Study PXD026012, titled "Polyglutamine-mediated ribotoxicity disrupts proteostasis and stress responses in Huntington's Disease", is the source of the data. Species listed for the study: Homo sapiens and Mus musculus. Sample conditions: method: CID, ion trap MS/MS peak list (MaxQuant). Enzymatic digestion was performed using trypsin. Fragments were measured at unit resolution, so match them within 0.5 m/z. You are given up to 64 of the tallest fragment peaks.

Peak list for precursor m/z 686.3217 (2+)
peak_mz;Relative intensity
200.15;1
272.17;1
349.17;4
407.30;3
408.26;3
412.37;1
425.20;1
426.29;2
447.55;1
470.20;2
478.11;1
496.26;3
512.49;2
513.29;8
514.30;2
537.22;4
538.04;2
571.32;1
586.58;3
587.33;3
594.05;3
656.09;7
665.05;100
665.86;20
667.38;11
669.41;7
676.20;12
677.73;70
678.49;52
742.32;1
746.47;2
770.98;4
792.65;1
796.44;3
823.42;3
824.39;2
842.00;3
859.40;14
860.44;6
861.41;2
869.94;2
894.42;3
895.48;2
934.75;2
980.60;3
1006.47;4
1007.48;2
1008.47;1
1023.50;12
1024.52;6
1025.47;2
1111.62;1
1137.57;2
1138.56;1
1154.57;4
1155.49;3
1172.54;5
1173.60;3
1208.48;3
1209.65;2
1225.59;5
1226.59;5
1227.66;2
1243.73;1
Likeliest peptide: [+43.0058]-RPTDYFAEMAK, 0.85
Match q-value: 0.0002
Fragment ions: precursor-18(2+) (677.73) | y7 (859.40) | b5 (676.20) | b8 (1023.50) | b4 (513.29) | b8 isotope (1024.52) | y7 isotope (860.44) | b10 (1225.59) | b10 isotope (1226.59) | y10 (1172.54) | y3 (349.17) | b8-17 (1006.47) | b4-17 (496.26) | b6 (823.42) | b10-17 (1208.48) | b7 (894.42) | y10 isotope (1173.60) | b8-17 isotope (1007.48) | b4 isotope (514.30) | b10-17 isotope (1209.65) | b7 isotope (895.48)